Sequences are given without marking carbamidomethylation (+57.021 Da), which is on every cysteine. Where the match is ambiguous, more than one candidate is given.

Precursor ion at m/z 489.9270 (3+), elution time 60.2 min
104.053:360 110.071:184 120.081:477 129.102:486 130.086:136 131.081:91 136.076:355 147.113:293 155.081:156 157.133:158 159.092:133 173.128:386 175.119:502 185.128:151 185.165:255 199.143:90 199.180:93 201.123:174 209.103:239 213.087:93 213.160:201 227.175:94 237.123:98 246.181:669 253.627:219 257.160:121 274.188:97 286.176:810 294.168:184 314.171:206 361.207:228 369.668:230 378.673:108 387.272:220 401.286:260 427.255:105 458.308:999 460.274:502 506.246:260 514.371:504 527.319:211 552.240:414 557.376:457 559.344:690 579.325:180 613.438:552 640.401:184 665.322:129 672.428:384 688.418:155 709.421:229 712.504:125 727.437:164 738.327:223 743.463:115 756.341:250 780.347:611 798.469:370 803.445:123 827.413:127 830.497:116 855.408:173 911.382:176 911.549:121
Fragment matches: 458.31 = y4, 780.35 = b7, 175.12 = y1, 557.38 = y5, 552.24 = b5, 104.05 = imm(M), 209.10 = b2, 387.27 = y3, 110.07 = imm(H), 688.42 = y6, 665.32 = b6, 803.45 = y7, 257.16 = y2-NH3, 274.19 = y2
Rank 1: HALDDLDMVAIVR (very strong)
Molecular formula: C63H106N18O20S; Cleavages seen: 9 of 12; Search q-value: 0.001; Species: Homo sapiens; Cleavage: one end was not made by the enzyme; Stretches of unproven order: H1-A2, L3-D5

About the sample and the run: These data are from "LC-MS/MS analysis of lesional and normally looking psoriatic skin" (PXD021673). The analysed material came from Homo sapiens. Sample conditions: material: healthy skin; clinical group: healthy volunteer. The peptides result from digestion with trypsin. The mass spectrometer used was Q Exactive, with HCD as the fragmentation method.